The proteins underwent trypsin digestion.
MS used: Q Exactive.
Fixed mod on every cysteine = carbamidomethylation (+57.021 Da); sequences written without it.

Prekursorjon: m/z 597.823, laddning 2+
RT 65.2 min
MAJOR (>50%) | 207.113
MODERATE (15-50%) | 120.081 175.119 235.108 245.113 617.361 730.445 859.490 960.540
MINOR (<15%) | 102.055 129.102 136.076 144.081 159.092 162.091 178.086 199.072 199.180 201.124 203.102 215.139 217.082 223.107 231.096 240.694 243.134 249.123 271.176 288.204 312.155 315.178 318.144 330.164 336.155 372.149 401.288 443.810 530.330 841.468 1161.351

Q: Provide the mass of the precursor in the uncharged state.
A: It is 1193.631 Da, since (m/z − 1.00728) × 2 gives that value.

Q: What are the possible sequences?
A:
1. SFTELSELLR (confident)

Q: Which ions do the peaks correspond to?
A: {"imm(E)": 102.055, "imm(F)": 120.081, "y1": 175.119, "internal-SE-18": 199.072, "internal-LS": 201.124, "internal-TE-28": 203.102, "a2": 207.113, "internal-EL-28": 215.139, "internal-SE": 217.082, "internal-TE": 231.096, "b2": 235.108, "internal-EL": 243.134, "internal-FT": 249.123, "y2-17": 271.176, "y2": 288.204, "internal-ELS-18": 312.155, "b3-18": 318.144, "internal-ELS": 330.164, "b3": 336.155, "y3": 401.288, "y4": 530.330, "y5": 617.361, "y6": 730.445, "y7": 859.490, "y8": 960.540}